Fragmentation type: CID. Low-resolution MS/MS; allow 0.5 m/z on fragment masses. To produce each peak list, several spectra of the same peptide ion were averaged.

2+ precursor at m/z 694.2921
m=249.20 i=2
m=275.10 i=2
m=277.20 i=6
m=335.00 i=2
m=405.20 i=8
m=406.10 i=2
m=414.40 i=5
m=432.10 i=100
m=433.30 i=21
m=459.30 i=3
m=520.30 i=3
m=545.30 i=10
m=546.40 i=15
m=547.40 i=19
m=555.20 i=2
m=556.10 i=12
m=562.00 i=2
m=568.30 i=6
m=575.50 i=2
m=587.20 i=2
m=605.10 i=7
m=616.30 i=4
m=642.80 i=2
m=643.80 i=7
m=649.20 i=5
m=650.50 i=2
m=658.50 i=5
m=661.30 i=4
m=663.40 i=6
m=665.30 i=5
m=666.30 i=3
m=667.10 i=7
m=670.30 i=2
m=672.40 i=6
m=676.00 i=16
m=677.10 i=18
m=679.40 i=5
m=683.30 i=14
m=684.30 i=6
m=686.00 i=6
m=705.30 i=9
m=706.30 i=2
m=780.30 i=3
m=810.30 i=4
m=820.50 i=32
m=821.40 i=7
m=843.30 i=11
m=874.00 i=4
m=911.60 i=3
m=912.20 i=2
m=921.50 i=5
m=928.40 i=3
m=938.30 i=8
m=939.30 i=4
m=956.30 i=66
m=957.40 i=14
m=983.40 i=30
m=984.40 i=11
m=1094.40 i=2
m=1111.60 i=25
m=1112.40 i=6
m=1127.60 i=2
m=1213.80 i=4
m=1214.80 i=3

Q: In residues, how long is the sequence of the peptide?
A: The peptide has 10 residues.

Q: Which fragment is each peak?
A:
| m/z | ion |
|---|---|
| 432.10 | y_3 +PC[+57.0215]R |
| 545.30 | y_4 +L |
| 705.30 | y_5 +C[+57.0215] |
| 820.50 | y_6 +D |
| 983.40 | y_7 +Y |
| 1111.60 | y_8 +Q |
| 556.10 | y_8(2+) |
| 277.20 | b_2 +FE |
| 405.20 | b_3 +Q |
| 568.30 | b_4 +Y |
| 683.30 | b_5 +D |
| 843.30 | b_6 +C[+57.0215] |
| 956.30 | b_7 +L |
| 1094.40 | y_8-NH3 |
| 547.40 | y_8-H2O(2+) |
| 665.30 | b_5-H2O |
| 938.30 | b_7-H2O |
| 249.20 | a_2 |
| 928.40 | a_7 |
| 406.10 | b_3 iso1 |
| 433.30 | y_3 iso1 |
| 684.30 | b_5 iso1 |
| 706.30 | y_5 iso1 |
| 821.40 | y_6 iso1 |
| 957.40 | b_7 iso1 |
| 984.40 | y_7 iso1 |
| 1112.40 | y_8 iso1 |

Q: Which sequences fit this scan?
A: FEQYDC[+57.0215]LPC[+57.0215]R, probability 99%